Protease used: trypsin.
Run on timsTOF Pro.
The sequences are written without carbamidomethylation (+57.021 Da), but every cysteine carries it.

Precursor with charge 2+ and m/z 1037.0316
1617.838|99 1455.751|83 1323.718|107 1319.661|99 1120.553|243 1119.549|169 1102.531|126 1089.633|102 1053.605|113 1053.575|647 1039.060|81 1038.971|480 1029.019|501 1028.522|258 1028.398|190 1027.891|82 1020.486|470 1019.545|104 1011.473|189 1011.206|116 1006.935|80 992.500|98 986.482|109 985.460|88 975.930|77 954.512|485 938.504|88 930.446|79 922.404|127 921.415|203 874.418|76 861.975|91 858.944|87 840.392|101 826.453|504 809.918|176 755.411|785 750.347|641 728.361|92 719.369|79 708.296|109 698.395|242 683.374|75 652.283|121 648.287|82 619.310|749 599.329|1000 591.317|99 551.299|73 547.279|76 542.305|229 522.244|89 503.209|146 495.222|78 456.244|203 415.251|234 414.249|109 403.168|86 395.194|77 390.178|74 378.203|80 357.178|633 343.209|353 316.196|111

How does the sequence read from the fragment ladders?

Precursor m/z 1037.0316, charge 2+, neutral mass 2072.049 Da.

Beginning at water plus a proton (19.018), read the y ions from the C-terminus:
y ion 343.209: +324.191 = a gap, not read here
y ion 414.249: +71.040 = A
y ion 542.305: +128.056 = Q
y ion 599.329: +57.024 = G
y ion 698.395: +99.066 = V
y ion 755.411: +57.016 = G
y ion 826.453: +71.042 = A
y ion 954.512: +128.059 = Q
y ion 1053.575: +99.063 = V
y ion 1323.718: +270.143 = possibly N + R (order not shown)
y ion 1617.838: +294.120 = possibly F + F, or F + M(+15.99), or M + Y (order not shown)
Last y -> MH+ (whole peptide): 455.22 = a gap, not read here

Series: b; read from: N-terminus; start: a proton (1.007):
b ion 357.178: +356.171 = a gap, not read here
b ion 456.244: +99.066 = V
b ion 619.310: +163.066 = Y
b ion 750.347: +131.037 = M
b ion 921.415: +171.068 = possibly G + N (order not shown)
b ion 1020.486: +99.071 = V
b ion 1119.549: +99.063 = V

That gives [gap 356.171]VYM[gap 171.068]VVQAGVGQA[gap 324.191]; these steps do not settle the rest.

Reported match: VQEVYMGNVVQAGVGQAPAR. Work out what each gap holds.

Gap 356.171 -> VQE (356.170)
Gap 171.068 -> GN (171.064)
Gap 324.191 -> PAR (324.191)
The peptide's calculated mass is 2072.047 Da.

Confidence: 99%
Ion assignments: 343.209 = y3; 414.249 = y4; 542.305 = y5; 599.329 = y6; 698.395 = y7; 755.411 = y8; 826.453 = y9; 954.512 = y10; 1053.575 = y11; 1323.718 = y14; 1617.838 = y16; 858.944 = y17(2+); 357.178 = b3; 456.244 = b4; 619.310 = b5; 750.347 = b6; 921.415 = b8; 1020.486 = b9; 1119.549 = b10; 719.369 = y15-NH3(2+); 1102.531 = b10-NH3; 591.317 = a5; 1028.522 = prec-NH3(2+); 1029.019 = prec-NH3(2+) iso1